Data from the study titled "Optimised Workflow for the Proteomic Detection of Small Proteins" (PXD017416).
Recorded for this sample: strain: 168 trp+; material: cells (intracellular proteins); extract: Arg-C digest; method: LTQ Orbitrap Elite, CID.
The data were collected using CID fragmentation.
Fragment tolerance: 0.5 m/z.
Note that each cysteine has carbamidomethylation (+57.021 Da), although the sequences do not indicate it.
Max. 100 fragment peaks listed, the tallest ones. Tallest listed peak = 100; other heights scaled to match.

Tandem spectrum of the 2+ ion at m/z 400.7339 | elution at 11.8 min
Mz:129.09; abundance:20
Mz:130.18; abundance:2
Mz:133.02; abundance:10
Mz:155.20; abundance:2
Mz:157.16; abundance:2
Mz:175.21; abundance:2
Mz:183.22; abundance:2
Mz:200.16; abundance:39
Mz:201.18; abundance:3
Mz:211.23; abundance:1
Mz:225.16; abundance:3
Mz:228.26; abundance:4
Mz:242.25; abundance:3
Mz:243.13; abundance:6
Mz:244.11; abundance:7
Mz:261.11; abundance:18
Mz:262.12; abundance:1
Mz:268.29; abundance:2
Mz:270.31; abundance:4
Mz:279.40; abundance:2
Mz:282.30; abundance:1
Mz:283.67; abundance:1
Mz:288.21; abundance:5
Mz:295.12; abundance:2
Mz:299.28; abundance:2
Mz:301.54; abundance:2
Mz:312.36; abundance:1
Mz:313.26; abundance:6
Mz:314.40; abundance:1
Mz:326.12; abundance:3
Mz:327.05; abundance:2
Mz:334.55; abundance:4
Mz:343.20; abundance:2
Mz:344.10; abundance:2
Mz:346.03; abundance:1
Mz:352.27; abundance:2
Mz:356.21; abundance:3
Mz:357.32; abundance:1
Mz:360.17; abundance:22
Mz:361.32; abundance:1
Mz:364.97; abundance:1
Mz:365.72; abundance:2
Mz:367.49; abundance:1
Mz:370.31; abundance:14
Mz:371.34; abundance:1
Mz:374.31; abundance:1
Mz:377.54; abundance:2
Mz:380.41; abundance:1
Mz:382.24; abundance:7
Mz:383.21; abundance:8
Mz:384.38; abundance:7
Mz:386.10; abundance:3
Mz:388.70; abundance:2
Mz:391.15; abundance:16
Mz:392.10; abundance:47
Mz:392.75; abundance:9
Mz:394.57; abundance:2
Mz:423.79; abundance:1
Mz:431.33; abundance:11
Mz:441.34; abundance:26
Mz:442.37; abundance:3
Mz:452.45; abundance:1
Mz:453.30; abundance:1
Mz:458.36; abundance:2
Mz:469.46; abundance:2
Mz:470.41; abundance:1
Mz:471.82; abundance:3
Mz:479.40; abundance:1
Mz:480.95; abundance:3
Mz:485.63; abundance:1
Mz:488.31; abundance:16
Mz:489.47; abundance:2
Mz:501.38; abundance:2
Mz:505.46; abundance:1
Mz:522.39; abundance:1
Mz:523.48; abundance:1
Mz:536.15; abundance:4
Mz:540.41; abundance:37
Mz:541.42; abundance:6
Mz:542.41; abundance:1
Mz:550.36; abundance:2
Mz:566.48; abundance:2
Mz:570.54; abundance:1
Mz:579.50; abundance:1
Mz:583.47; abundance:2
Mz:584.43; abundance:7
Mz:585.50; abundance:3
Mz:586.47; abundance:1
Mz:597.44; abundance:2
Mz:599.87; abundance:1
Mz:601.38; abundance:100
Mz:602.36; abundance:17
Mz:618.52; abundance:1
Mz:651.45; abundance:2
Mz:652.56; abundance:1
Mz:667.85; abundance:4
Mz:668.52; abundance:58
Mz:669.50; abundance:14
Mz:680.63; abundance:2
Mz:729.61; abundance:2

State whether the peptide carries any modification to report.
No, there is none to report.

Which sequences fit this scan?
AKLGAVQN
Match confidence: 0.99
Not ruled out: none close

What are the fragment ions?
- y1, 133.02
- y2, 261.11
- y3, 360.17
- y4, 431.33
- y5, 488.31
- y6, 601.38
- y7, 729.61
- b2, 200.16
- b3, 313.26
- b4, 370.31
- b5, 441.34
- b6, 540.41
- b7, 668.52
- y2-H2O, 243.13
- y2-NH3, 244.11
- y3-NH3, 343.20
- y6-NH3, 584.43
- precursor-H2O^2, 392.10
- y3+i, 361.32
- b4+i, 371.34
- b5+i, 442.37
- y5+i, 489.47
- b6+i, 541.42
- y6-NH3+i, 585.50
- y6+i, 602.36
- b7+i, 669.50

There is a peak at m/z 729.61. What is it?
m/z 729.61 is due to y7, that is, the last 7 residues (KLGAVQN), charge 1+.

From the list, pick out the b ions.
b2, b3, b4, b5, b6 and b7.

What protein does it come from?
Putative flagellin YvzB (yvzB, O34366), residues 89 to 96; it is shared, with other genes numbering 1.